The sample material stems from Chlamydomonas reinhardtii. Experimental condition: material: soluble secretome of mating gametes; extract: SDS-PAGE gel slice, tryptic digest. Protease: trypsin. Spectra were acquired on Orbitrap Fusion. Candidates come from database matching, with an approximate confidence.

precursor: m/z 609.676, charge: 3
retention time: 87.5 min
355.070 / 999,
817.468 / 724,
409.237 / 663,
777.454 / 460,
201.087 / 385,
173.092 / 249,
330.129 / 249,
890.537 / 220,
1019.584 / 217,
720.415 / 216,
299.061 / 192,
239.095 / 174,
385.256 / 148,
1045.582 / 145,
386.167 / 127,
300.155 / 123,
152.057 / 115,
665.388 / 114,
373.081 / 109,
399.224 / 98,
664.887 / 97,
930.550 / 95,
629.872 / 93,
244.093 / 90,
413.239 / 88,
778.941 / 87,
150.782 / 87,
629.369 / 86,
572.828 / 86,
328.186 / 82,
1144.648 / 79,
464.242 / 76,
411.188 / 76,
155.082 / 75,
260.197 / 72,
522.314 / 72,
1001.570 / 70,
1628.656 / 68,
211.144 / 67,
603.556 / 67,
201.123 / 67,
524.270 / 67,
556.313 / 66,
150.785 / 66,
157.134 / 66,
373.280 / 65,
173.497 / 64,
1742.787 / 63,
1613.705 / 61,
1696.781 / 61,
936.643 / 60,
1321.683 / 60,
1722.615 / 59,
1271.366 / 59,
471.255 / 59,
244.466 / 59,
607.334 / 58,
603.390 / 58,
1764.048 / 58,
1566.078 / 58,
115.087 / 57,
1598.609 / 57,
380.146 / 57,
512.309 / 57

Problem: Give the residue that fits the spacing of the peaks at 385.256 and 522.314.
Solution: The residue mass of histidine (H) is 137.059, which matches the gap of 137.058.

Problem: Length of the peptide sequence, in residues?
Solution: Length: 17 residues.

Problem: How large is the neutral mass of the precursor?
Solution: By the relation M = (m/z − 1.00728) × 3, M is 1826.006 Da.

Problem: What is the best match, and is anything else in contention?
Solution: AAQDIALVDLPPTHPIR 99%

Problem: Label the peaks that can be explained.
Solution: 385.256: y3; 522.314: y4; 720.415: y6; 817.468: y7; 409.237: y7++; 930.550: y8; 1045.582: y9; 1144.648: y10; 572.828: y10++; 629.369: y11++; 664.887: y12++; 778.941: y14++; 386.167: b4; 115.087: a2; 300.155: internal DIA; 328.186: internal LVD; 399.224: internal ALVD; 413.239: internal DIAL; 629.872: y11++ M+1; 665.388: y12++ M+1
Probable co-eluting peptide: AEEISSMVLIK, charge 2, m/z 610.33; its peaks: 201.087: b2; 260.197: y2; 330.129: b3; 373.280: y3; 603.390: y5; 777.454: y7; 890.537: y8; 1019.584: y9